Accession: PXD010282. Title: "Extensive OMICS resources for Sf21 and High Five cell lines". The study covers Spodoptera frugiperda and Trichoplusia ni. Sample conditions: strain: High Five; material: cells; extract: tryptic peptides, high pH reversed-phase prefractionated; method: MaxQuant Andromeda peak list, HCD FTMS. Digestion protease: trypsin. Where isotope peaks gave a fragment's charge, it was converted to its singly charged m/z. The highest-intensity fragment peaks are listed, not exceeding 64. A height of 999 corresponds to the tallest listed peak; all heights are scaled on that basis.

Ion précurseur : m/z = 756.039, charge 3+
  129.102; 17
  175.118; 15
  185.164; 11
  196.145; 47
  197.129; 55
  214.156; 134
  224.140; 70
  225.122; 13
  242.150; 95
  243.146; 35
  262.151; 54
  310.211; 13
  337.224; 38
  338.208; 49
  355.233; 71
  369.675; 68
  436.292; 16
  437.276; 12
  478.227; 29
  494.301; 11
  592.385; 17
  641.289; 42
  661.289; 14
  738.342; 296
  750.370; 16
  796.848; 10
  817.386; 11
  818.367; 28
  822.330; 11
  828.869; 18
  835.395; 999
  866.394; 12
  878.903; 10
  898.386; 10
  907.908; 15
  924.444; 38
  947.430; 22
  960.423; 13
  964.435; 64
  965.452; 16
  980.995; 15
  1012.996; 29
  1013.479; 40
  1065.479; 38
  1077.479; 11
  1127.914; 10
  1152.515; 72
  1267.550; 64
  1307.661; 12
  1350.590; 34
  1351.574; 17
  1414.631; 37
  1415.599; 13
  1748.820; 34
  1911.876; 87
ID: QLIVGVNKM(+15.99)DSTEPPYSESR, very strong, 99%
PTMs: oxidation on M9 | Elemental formula: C96H156N26O35S | Calculated monoisotopic mass: 2265.0947 Da | Intensity explained: 86% | Bonds covered: 13 of 19 | Observed mass: 2265.095 Da | Order not fixed by the main ion series: Q1-L2, V4-V6, N7-M9, S17-E18
Annotated peaks: y7+ (835.40), y6+ (738.34), a2+ (214.16), b2+ (242.15), y17+ (1911.88), y10+ (1152.52), b3+ (355.23), b2-H2O+ (224.14), y6++ (369.68), y8+ (964.44), y11+ (1267.55), y2+ (262.15), b3-NH3+ (338.21), y5+ (641.29), b3-H2O+ (337.22), y9+ (1065.48), int. NK (243.15), y12-CH4SO+ (1350.59), y16-CH4SO+ (1748.82), y4+ (478.23), y18++ (1013.00), y7-NH3+ (818.37), y17-H2O++ (947.43), y14++ (828.87), b6-H2O+ (592.39), b4-H2O+ (436.29), p-NH3+++ (750.37), y1+ (175.12), b2-NH3+ (225.12), b4-NH3+ (437.28), y7-H2O+ (817.39), b5-NH3+ (494.30), y16-NH3++ (898.39)